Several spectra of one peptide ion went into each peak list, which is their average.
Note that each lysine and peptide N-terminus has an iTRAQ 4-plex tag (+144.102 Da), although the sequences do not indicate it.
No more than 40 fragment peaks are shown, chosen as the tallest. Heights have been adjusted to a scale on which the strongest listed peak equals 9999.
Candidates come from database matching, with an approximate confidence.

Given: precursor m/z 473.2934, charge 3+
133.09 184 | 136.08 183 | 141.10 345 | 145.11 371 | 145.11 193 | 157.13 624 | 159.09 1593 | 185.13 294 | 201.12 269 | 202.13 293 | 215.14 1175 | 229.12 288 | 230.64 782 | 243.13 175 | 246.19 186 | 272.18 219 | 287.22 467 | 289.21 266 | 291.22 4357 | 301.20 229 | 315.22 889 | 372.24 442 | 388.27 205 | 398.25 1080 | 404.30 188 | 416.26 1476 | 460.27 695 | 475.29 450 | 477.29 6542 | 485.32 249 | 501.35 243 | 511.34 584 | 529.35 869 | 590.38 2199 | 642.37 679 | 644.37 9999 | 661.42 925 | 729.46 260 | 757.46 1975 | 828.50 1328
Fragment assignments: 291.22 = y1 +K | 477.29 = y2 +W | 590.38 = y3 +L | 661.42 = y4 +A | 202.13 = b1 +G | 315.22 = b2 +I | 416.26 = b3 +T | 529.35 = b4 +I | 644.37 = b5 +D | 757.46 = b6 +I | 828.50 = b7 +A | 460.27 = y2-NH3 | 230.64 = y2-NH3²⁺ | 398.25 = b3-H2O | 511.34 = b4-H2O | 287.22 = a2 | 388.27 = a3 | 501.35 = a4 | 729.46 = a6 | 157.13 = IA-CO internal | 185.13 = IA internal | 201.12 = ID-CO internal | 215.14 = IT internal | 229.12 = ID internal | 159.09 = Imm-W | 145.11 = intact tag
Top hit: GITIDIALWK (very high)
Mods: only the fixed ones | Monoisotopic mass: 1416.8584 Da | Share of listed intensity explained: 91% | Residues the ladder does not order: none

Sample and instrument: The material is from Plasmodium falciparum. Which fragmentation method? HCD.